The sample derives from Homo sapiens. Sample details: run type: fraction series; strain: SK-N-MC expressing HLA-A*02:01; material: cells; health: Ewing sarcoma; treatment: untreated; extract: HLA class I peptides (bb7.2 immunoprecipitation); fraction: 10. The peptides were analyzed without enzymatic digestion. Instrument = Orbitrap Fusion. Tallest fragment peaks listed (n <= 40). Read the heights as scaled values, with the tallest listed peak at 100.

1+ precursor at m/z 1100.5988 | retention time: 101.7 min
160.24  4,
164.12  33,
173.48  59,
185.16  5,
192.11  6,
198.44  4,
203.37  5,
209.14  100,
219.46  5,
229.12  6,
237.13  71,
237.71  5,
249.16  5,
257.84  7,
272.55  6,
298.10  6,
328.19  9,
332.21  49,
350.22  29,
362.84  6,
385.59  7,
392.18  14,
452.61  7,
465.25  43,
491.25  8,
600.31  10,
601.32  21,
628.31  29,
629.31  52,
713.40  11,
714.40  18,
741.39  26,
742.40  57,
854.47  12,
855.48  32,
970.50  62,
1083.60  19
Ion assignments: a_2 = 209.14 | b_2 = 237.13 | b_4 = 465.25 | b_5 = 628.31 | b_3 = 350.22 | b_6 = 741.39 | IDY internal = 392.18 | b_7 = 854.47 | a_6 = 713.40 | a_5 = 600.31 | VID internal = 328.19 | VIDY internal = 491.25 | y_2-H2O = 229.12
Leading candidate: HVIDYILDL (prob. 99%)
Elemental formula: C52H81N11O15
Calculated mass: 1099.5914 Da
Share of listed intensity explained: 43%
Cleavages seen: 6 of 8
Observed mass: 1099.592 Da
Order not shown by the fragments: H1-V2, D8-L9